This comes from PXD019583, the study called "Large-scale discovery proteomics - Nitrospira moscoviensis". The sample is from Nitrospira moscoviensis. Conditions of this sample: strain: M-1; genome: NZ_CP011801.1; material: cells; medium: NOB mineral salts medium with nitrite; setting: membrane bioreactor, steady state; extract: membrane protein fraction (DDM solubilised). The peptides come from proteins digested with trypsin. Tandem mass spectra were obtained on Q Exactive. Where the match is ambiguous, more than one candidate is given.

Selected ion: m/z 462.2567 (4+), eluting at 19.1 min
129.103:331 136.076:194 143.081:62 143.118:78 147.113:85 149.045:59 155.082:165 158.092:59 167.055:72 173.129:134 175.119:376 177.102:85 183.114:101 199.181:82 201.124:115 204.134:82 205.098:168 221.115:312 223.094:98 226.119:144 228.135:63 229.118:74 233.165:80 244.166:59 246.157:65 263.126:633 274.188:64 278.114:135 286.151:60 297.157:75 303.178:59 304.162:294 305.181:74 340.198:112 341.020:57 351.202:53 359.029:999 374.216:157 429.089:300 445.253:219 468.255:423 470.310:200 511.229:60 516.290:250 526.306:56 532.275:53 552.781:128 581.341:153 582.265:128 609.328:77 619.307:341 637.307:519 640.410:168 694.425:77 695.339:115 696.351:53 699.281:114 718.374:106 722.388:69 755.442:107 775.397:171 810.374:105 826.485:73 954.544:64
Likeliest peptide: LRHDDPRVDLLAAAQR
Reliability: 99%
Modified residues: none
Species: Nitrospira moscoviensis
Observed mass: 1844.998 Da
Residues whose order the peaks leave open: L1-D5, P6-D9
Peak assignments:
y1 +R 175.119
y2 +Q 303.178
y3 +A 374.216
y4 +A 445.253
y5 +A 516.290
b5 637.307
b9++ 552.781
b10++ +L 609.328
y1-NH3 158.092
y2-NH3 286.151
int DPRV 468.255
int PRVDL 581.341
int PRVDLL 694.425